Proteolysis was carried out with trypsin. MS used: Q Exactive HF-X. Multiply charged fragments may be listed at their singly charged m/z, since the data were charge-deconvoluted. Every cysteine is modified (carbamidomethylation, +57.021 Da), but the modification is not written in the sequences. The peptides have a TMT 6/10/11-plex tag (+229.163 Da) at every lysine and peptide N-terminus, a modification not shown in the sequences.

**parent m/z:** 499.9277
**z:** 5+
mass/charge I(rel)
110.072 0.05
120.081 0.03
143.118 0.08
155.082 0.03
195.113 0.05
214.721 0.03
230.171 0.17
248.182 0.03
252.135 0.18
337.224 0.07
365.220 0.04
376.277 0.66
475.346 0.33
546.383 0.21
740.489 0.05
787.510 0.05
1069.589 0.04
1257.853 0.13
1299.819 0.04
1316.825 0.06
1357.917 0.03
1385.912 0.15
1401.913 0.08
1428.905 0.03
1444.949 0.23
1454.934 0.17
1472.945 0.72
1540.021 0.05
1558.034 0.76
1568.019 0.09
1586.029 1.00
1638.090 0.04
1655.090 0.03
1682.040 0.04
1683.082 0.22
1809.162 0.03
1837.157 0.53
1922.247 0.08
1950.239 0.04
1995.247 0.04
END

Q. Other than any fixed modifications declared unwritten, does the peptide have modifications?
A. No, nothing to report.

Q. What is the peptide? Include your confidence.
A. AEKLKQSLPPGLAVK
Confidence: very high

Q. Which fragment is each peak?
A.
1586.029  b8
1558.034  a8
1472.945  b7
376.277  y1
1837.157  b11
475.346  y2
1444.949  a7
1683.082  b9
546.383  y3
252.135  int PPG
1454.934  b7-H2O
230.171  cleaved tag
1385.912  b6
1257.853  b5
1568.019  b8-H2O
1922.247  a12
787.510  b3
195.113  int PP
365.220  int LPPG
1950.239  b12
1809.162  a11
1655.090  a9
155.082  int PG
1357.917  a6

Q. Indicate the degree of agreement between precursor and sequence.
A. Using the theoretical m/z of 499.9277, one obtains an error of 0.0 ppm.

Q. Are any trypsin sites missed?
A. 2: after K3 and K5.

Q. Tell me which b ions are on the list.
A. b3, b5, b6, b7, b8, b9, b11 and b12.

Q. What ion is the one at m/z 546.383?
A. The peak at m/z 546.383 comes from y3, that is, the last 3 residues (AVK), charge 1+.